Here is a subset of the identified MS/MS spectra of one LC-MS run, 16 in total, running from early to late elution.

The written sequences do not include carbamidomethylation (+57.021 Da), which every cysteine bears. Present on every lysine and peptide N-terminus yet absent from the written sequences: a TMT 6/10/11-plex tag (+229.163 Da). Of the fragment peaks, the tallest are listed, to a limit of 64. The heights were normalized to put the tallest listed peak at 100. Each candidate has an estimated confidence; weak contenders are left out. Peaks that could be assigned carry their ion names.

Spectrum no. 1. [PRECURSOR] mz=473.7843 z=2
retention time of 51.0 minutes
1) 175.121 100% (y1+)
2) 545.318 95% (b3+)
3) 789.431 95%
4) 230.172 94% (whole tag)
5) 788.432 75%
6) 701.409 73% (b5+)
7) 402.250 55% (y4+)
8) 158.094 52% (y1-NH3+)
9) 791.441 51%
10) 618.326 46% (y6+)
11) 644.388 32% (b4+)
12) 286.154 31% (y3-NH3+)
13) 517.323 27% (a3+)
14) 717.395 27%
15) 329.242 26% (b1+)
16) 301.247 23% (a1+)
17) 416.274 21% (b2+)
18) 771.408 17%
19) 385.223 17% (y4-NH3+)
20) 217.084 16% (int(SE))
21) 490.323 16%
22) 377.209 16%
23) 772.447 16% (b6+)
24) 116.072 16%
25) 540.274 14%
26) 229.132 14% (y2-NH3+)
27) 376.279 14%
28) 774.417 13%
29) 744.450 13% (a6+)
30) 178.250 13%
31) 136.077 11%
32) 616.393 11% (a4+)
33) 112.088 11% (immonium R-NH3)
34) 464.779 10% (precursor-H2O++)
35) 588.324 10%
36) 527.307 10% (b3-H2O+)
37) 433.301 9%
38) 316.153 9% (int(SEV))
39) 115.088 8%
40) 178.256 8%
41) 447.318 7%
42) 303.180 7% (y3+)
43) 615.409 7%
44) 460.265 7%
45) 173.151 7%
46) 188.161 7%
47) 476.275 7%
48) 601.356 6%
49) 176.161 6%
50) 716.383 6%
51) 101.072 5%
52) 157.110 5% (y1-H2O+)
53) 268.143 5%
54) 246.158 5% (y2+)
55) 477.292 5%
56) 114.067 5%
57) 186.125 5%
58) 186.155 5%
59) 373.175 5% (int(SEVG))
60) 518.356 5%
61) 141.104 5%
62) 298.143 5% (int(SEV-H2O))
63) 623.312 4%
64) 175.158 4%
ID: VSEVGAR (prob. 99%)
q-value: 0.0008 | Taxon: Desulfitobacterium hafniense | Order not shown by the fragments: none

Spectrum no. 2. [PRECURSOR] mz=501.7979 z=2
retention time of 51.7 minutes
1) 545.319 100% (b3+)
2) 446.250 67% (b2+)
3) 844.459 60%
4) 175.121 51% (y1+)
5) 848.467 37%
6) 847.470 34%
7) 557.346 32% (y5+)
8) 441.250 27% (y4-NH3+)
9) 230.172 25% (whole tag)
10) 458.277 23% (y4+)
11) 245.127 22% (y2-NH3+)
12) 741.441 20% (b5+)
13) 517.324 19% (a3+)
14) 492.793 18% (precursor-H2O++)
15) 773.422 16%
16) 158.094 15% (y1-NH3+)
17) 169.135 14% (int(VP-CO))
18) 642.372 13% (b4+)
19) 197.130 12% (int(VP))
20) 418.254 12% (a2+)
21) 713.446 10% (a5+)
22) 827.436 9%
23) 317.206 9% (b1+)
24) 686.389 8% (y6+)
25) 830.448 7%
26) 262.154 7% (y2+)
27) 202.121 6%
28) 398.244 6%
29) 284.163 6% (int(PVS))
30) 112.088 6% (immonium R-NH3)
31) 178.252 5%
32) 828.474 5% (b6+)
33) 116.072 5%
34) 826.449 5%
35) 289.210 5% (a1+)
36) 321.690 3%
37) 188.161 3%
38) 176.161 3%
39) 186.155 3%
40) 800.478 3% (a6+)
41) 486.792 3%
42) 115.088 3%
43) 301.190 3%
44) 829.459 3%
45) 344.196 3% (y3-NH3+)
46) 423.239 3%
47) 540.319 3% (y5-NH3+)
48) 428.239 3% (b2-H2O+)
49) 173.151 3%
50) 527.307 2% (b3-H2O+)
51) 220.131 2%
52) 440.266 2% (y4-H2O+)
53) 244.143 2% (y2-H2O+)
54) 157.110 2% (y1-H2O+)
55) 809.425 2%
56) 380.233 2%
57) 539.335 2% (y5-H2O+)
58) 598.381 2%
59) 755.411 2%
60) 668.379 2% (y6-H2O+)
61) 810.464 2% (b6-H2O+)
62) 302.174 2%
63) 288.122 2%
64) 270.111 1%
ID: SEVPVSR (prob. 99%)
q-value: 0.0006 | Taxon: Desulfitobacterium hafniense | Order not shown by the fragments: none

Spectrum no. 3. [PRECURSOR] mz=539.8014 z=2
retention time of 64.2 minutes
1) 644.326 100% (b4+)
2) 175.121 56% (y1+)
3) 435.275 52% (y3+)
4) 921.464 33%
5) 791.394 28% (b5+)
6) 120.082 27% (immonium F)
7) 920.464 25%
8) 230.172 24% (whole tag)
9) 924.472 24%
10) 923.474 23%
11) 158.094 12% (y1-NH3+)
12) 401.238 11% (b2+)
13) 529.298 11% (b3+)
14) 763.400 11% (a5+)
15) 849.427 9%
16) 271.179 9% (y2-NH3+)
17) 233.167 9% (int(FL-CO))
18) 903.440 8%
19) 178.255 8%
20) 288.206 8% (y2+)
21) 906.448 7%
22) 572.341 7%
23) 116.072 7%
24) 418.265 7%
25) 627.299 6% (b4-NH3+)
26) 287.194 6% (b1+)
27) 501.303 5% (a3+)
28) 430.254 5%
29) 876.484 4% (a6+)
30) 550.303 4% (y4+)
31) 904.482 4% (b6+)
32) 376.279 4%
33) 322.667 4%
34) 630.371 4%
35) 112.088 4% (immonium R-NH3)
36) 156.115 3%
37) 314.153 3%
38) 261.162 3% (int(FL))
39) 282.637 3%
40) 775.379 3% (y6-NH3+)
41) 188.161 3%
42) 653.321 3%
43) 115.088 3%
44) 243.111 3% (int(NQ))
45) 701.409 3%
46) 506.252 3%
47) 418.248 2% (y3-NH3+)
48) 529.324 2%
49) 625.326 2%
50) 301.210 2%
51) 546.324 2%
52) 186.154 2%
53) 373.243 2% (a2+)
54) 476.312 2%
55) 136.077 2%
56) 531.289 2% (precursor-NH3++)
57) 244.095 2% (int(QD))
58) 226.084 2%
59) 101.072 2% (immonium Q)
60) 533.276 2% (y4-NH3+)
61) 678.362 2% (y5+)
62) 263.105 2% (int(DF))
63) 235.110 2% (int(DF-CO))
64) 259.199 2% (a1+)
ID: GNQDFLR (prob. 99%)
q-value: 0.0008 | Taxon: Desulfitobacterium hafniense | Order not shown by the fragments: none

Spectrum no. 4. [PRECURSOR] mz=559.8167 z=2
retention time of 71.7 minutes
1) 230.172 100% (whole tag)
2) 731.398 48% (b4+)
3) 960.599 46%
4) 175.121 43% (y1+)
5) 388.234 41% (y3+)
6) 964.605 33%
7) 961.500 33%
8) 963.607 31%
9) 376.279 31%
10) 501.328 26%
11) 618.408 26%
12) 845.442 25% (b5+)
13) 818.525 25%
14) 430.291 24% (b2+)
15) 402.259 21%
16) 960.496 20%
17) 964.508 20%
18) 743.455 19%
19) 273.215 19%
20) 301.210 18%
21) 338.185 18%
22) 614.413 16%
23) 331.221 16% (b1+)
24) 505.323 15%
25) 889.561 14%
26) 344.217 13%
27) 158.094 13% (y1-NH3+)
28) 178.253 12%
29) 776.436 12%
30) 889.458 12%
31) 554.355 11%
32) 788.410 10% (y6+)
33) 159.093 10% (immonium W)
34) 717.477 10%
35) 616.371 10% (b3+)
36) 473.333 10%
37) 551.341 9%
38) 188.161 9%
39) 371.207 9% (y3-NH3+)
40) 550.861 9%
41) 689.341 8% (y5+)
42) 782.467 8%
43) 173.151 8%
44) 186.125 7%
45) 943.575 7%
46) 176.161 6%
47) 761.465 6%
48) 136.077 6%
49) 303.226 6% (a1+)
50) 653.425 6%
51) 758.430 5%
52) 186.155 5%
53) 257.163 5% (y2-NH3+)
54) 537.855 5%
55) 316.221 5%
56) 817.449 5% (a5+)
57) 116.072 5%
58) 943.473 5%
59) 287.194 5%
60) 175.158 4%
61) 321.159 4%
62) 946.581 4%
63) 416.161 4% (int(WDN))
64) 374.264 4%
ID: TVWDNVR (prob. 99%)
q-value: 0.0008 | Taxon: Desulfitobacterium hafniense | Order not shown by the fragments: none
Another precursor seems to contribute: NPLVEYR (2+, m/z 560.33): 338.185 y2+; 554.355 b3+; 653.425 b4+; 776.436 y6+; 782.467 b5+

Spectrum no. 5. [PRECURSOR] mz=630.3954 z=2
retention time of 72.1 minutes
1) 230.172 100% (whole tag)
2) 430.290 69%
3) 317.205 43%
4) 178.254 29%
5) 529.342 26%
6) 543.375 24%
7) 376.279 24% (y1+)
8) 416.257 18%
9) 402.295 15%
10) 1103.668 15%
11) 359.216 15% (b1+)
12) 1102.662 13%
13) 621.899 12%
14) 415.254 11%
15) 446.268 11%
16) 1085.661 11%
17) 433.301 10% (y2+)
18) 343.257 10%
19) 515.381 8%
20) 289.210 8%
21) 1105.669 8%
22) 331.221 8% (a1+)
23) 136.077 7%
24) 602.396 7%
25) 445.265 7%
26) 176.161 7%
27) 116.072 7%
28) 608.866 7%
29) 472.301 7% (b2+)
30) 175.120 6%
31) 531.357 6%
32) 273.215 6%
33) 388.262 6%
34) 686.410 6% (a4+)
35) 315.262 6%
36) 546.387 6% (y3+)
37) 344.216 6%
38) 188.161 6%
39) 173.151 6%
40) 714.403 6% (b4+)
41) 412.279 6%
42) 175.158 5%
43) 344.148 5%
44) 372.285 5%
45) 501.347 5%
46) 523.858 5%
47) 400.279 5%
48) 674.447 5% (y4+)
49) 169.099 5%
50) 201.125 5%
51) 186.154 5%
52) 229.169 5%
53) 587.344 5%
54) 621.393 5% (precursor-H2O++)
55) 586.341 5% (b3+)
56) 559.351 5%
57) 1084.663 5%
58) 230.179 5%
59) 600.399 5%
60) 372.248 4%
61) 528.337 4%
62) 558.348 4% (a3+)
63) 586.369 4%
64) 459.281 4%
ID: ELNQLGK (prob. 90%)
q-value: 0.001 | Taxon: Desulfitobacterium hafniense | Order not shown by the fragments: none

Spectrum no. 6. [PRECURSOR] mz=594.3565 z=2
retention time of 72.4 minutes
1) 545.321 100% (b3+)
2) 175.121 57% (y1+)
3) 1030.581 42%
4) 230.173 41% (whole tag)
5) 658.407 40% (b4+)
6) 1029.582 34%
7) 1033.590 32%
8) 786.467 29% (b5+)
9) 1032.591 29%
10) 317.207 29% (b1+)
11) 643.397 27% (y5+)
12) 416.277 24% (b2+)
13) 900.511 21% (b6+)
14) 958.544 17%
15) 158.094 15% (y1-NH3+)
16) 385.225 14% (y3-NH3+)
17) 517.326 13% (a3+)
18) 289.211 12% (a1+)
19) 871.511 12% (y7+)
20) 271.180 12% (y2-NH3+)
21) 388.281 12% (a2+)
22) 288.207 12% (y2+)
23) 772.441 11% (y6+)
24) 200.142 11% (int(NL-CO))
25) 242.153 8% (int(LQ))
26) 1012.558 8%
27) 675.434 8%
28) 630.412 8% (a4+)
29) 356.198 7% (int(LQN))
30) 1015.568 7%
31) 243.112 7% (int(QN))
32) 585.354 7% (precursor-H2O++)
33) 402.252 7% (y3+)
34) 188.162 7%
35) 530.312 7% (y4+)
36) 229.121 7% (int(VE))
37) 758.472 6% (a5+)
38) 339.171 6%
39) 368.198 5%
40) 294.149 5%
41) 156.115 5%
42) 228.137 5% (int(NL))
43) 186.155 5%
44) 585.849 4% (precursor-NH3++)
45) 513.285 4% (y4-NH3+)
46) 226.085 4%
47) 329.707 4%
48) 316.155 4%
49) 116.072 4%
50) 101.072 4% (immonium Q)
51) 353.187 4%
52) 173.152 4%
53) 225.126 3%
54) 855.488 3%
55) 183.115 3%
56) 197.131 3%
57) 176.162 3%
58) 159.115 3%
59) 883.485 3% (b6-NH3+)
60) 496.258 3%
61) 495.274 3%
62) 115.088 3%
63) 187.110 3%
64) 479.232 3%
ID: SVELQNLR (prob. 99%)
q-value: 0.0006 | Taxon: Desulfitobacterium hafniense | Order not shown by the fragments: none

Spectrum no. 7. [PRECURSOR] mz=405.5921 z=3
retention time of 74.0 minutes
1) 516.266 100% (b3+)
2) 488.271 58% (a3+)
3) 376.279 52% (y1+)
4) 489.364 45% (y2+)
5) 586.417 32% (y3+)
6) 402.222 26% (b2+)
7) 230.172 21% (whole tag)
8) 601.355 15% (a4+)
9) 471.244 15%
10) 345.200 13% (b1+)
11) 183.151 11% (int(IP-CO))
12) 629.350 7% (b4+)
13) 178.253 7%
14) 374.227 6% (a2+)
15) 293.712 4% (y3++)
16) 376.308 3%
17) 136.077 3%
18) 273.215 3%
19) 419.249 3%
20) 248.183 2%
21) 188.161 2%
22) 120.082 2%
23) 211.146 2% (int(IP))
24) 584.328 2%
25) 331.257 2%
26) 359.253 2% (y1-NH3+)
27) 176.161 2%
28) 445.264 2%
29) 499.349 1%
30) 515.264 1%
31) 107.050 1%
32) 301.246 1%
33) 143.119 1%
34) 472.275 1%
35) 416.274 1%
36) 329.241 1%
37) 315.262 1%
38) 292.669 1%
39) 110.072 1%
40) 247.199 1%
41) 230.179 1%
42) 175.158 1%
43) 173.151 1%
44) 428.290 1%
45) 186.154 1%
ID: DGNIPLK (prob. 98%)
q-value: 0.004 | Taxon: Desulfitobacterium hafniense | Order not shown by the fragments: none

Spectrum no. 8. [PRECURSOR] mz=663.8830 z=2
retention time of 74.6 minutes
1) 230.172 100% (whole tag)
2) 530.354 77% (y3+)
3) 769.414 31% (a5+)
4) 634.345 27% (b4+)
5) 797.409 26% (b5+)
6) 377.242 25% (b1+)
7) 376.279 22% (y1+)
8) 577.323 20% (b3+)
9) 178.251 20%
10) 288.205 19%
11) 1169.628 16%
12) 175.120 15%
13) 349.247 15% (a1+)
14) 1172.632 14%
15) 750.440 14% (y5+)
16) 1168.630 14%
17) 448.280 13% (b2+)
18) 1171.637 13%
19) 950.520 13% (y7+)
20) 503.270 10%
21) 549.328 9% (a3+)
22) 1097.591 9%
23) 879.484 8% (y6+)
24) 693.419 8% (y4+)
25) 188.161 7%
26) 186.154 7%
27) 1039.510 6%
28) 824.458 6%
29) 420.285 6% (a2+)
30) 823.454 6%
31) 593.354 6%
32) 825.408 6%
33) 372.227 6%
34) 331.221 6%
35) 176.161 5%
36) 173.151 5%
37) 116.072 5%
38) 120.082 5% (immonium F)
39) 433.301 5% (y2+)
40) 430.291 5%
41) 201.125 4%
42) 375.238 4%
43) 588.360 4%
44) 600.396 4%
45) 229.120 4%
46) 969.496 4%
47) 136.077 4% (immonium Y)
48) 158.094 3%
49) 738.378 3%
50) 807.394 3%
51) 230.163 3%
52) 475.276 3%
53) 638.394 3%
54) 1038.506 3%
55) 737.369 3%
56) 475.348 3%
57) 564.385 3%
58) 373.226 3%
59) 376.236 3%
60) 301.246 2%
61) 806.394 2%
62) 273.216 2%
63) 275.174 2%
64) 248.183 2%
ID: FAEGYPGK (prob. 99%)
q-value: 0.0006 | Taxon: Desulfitobacterium hafniense | Order not shown by the fragments: none

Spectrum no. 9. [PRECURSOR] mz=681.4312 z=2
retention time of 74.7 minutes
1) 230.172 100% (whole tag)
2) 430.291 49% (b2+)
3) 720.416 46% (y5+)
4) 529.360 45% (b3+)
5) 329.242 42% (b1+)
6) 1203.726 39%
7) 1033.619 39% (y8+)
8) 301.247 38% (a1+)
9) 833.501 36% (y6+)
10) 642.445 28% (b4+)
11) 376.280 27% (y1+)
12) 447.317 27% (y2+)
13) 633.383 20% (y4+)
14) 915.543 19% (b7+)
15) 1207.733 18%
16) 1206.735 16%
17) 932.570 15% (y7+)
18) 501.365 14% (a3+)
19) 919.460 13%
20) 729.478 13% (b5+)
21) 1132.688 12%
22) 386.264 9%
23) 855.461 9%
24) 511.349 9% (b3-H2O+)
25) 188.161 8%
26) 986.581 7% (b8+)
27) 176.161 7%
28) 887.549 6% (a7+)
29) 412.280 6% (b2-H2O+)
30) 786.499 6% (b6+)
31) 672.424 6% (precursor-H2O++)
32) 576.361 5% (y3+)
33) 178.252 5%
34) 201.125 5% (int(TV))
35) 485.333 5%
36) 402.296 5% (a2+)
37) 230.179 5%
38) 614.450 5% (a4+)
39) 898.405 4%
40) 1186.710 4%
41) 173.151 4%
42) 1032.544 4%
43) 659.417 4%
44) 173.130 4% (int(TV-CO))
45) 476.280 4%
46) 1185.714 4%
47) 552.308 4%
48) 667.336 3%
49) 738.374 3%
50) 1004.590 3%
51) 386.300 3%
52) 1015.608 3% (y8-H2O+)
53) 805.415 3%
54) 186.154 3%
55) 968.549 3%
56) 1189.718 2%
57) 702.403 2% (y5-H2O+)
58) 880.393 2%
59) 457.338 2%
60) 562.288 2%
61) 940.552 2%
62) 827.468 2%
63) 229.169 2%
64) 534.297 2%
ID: VTVISGEAK (prob. 99%)
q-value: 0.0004 | Taxon: Desulfitobacterium hafniense | Order not shown by the fragments: none

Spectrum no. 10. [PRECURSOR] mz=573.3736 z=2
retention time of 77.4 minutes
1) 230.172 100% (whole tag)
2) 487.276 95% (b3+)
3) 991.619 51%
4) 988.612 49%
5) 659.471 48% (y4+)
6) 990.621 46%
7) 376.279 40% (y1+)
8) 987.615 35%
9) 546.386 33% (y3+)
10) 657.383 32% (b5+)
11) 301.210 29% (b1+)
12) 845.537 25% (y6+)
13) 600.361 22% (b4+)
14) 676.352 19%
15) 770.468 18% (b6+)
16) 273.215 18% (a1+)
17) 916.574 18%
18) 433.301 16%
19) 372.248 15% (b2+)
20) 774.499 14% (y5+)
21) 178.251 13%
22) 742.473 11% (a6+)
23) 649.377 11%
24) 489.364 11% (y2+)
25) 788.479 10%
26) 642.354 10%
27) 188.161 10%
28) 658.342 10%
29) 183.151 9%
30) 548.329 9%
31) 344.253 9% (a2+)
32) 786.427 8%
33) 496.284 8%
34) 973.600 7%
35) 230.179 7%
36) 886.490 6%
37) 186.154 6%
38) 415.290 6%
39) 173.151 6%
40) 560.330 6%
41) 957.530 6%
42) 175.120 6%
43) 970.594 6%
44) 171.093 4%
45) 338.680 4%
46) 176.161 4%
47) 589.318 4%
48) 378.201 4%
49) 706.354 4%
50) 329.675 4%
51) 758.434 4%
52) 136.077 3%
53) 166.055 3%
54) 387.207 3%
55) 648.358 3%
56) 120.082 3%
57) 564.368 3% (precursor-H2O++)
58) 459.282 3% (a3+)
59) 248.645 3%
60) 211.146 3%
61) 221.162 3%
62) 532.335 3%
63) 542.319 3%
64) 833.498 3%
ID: AADLGLK (prob. 99%)
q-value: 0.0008 | Taxon: Desulfitobacterium hafniense | Order not shown by the fragments: none

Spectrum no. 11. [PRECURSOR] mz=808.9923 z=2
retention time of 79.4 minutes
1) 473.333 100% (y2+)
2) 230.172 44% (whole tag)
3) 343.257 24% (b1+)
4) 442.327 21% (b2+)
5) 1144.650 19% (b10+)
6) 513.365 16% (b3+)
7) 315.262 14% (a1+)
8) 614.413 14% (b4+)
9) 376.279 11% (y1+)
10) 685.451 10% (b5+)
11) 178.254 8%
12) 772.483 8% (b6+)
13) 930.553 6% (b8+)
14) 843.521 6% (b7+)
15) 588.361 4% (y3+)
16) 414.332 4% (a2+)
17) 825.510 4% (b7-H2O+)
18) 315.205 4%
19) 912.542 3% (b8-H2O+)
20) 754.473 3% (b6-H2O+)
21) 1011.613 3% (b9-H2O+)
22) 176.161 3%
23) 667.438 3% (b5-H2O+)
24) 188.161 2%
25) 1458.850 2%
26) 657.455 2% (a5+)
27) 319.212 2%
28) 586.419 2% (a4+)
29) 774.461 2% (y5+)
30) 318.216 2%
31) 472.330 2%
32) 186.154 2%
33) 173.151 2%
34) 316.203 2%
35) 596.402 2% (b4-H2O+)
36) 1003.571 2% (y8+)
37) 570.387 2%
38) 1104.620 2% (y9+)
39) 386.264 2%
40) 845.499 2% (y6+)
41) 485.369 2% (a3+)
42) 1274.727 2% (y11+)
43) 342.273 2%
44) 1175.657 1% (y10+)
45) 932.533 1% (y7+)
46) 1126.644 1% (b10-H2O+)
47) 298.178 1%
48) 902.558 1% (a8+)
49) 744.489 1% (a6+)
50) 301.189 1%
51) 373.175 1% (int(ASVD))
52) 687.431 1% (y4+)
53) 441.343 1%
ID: IVATASASVDPK (prob. 99%)
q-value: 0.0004 | Taxon: Desulfitobacterium hafniense | Order not shown by the fragments: none

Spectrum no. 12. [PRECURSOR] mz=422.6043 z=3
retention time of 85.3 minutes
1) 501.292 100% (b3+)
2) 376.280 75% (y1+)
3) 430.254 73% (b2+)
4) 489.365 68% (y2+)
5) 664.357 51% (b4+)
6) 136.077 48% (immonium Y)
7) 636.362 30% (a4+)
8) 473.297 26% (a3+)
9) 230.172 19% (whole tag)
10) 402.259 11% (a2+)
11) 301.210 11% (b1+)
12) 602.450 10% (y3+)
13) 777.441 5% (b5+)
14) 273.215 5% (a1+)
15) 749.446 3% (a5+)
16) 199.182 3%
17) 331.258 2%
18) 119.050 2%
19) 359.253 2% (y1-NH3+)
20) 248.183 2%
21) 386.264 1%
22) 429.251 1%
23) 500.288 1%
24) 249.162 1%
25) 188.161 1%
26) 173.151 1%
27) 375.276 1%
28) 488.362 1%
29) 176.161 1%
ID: AEAYLLK (prob. 99%)
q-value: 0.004 | Taxon: Desulfitobacterium hafniense | Order not shown by the fragments: none

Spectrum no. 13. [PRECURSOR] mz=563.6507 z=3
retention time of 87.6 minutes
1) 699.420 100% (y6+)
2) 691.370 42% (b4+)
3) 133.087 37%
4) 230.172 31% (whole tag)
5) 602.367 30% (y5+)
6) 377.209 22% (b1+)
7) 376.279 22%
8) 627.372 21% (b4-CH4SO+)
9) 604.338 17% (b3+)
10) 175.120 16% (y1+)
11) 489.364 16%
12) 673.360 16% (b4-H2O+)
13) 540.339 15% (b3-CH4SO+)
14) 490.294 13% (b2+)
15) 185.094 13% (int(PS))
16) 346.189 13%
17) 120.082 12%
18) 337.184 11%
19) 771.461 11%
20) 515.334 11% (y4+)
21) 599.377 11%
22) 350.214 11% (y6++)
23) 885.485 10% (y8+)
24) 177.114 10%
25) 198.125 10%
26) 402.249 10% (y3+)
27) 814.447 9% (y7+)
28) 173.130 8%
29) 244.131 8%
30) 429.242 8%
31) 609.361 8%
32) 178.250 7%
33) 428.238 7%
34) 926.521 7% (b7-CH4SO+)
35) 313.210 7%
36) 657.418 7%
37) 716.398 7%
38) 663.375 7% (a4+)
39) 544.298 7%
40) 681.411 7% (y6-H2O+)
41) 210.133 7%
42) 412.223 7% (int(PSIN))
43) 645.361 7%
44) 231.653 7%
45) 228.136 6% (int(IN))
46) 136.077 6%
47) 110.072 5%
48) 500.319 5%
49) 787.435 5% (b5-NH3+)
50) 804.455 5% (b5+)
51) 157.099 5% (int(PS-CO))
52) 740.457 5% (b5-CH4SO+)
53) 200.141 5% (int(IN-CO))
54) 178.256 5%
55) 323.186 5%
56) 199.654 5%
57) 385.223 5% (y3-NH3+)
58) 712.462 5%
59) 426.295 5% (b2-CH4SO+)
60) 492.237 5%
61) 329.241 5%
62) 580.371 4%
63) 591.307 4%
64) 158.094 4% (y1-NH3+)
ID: M(ox)INSLADPSINLR (prob. 99%)
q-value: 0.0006 | Taxon: Desulfitobacterium hafniense | Order not shown by the fragments: N11-L12

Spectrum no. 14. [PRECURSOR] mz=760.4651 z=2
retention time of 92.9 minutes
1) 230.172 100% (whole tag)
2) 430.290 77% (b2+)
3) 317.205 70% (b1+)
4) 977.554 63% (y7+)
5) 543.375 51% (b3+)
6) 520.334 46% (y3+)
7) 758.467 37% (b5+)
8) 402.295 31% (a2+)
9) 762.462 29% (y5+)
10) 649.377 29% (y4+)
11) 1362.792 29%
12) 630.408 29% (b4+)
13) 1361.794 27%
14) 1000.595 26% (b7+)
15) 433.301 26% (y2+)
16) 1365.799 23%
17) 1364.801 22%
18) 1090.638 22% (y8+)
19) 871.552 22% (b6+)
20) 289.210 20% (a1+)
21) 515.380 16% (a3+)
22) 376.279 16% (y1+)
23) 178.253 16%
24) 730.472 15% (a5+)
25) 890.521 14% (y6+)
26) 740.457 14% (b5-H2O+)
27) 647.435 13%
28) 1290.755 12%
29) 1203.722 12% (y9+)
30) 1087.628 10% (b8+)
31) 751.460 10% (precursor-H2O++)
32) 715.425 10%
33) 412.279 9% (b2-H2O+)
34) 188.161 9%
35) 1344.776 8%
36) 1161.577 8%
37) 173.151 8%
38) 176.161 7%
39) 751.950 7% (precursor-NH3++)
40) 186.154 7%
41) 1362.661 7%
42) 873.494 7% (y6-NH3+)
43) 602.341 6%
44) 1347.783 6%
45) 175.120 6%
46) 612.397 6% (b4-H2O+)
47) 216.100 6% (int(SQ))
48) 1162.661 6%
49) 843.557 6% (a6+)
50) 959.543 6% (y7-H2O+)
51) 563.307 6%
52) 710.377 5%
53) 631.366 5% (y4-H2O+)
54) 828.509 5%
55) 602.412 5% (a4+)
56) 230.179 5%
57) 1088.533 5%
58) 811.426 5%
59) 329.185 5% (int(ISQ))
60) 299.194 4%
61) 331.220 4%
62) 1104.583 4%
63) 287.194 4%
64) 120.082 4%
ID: SLISQLESGK (prob. 99%)
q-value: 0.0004 | Taxon: Desulfitobacterium hafniense | Order not shown by the fragments: none
Another precursor seems to contribute: SVGELLQNQFR (2+, m/z 760.43): 175.120 y1+; 602.341 b4+; 715.425 b5+; 828.509 b6+; 1104.583 y9+

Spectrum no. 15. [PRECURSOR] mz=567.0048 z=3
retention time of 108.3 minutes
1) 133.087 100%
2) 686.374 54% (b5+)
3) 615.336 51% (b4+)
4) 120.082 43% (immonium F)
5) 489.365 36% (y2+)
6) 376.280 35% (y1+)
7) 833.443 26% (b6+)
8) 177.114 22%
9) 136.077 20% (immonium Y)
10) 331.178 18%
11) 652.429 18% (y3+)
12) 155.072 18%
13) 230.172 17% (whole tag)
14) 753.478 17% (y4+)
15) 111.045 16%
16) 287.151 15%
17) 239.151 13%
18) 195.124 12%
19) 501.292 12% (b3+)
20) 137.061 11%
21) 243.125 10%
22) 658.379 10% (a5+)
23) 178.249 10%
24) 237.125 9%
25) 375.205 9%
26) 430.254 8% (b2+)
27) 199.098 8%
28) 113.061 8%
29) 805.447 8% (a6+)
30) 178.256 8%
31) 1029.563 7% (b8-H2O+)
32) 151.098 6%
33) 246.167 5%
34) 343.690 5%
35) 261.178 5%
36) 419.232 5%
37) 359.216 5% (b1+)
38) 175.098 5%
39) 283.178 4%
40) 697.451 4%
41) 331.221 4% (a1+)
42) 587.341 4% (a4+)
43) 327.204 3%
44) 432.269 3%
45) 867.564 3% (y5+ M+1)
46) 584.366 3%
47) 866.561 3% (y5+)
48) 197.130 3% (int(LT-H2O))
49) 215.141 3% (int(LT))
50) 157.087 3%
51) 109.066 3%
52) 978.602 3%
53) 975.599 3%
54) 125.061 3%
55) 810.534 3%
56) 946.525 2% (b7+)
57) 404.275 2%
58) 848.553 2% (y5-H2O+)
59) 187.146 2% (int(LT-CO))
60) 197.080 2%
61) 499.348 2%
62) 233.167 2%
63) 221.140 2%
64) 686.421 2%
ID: EAANAFLTYLK (prob. 99%)
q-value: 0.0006 | Taxon: Desulfitobacterium hafniense | Order not shown by the fragments: none

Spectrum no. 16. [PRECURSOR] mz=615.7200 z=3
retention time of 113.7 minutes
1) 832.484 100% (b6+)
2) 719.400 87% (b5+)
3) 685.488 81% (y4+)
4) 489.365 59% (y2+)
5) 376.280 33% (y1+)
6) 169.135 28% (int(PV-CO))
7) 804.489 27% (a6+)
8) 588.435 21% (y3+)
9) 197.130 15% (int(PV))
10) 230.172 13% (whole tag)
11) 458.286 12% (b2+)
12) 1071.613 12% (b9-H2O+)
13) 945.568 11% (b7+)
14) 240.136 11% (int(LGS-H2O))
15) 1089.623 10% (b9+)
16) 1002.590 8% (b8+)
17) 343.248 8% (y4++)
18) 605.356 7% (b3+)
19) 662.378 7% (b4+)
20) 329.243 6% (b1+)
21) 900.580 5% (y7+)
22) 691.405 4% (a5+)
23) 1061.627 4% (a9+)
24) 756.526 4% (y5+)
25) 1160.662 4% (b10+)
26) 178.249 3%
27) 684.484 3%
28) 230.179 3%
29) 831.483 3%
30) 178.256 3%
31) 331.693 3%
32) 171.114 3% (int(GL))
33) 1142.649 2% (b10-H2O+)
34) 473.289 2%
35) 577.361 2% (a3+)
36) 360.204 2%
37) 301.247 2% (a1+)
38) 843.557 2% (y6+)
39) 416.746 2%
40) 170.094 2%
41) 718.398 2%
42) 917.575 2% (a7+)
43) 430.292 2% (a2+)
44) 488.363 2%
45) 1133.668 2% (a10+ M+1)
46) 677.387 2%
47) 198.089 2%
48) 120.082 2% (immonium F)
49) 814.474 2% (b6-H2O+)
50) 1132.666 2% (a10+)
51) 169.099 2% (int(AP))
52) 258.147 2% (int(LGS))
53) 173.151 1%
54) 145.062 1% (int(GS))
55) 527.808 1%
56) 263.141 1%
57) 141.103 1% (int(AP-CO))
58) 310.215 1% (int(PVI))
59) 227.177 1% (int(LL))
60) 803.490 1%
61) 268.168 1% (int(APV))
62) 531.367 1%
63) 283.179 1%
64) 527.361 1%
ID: VEFGGLLGSAPVIK (prob. 99%)
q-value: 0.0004 | Taxon: Desulfitobacterium hafniense | Order not shown by the fragments: none

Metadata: The sample was sourced from Desulfitobacterium hafniense DCB-2. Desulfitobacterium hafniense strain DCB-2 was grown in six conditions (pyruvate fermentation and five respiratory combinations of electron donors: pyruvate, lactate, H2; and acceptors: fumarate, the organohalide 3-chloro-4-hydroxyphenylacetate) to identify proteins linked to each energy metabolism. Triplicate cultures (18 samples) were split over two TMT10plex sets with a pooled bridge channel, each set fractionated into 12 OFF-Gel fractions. The sample: strain: DCB-2; material: cells; extract: OFF-Gel peptide fraction; fraction: 06. Proteins were subjected to digestion with trypsin. Mass spectrometer Orbitrap Fusion Lumos, fragmentation HCD.